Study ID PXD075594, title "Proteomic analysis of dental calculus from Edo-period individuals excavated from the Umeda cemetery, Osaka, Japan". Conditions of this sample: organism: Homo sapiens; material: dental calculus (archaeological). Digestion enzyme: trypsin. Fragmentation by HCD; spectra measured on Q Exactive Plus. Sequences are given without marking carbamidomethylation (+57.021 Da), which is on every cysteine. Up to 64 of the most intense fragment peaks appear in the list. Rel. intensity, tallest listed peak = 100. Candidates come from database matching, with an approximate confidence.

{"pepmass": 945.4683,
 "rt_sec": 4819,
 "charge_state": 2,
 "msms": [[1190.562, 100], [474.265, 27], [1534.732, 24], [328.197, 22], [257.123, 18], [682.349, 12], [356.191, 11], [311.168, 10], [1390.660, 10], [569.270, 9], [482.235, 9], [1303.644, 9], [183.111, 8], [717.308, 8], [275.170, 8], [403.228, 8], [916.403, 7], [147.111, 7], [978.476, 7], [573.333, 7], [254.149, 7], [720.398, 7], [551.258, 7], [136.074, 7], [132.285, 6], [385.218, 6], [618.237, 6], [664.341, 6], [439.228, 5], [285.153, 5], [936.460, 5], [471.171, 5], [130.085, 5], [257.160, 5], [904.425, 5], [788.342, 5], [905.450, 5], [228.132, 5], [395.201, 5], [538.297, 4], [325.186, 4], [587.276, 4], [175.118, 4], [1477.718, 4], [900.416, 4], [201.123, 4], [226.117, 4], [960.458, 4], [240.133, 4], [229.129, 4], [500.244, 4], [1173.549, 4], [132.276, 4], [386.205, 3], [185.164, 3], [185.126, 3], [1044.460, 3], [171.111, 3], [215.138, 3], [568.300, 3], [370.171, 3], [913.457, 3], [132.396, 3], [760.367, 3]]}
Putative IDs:
  AGAGVGSSIPDEEFVAQGAK: confident, 99%
Molecular formula: C81H128N22O30
Calculated mass: 1888.9167 Da
Precursor error: +2.8 ppm
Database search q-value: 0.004
Observed mass: 1888.922 Da
Termini: one end was not made by the enzyme
Peak identities: 147.111 -> y1 | 275.170 -> y3 | 403.228 -> y4 | 474.265 -> y5 | 573.333 -> y6 | 720.398 -> y7 | 978.476 -> y9 | 1190.562 -> y11 | 1303.644 -> y12 | 1477.718 -> y14 | 1534.732 -> y15 | 257.123 -> b4 | 356.191 -> b5 | 500.244 -> b7 | 587.276 -> b8 | 130.085 -> y1-NH3 | 201.123 -> y2-NH3 | 257.160 -> y3-H2O | 385.218 -> y4-H2O | 386.205 -> y4-NH3 | 395.201 -> b6-H2O | 482.235 -> b7-H2O | 569.270 -> b8-H2O | 682.349 -> b9-H2O | 229.129 -> a4 | 328.197 -> a5 | 936.460 -> prec-H2O²⁺ | 171.111 -> internal-VA | 228.132 -> internal-AGV | 285.153 -> internal-GAGV | 471.171 -> internal-PDEE | 618.237 -> internal-PDEEF | 717.308 -> internal-PDEEFV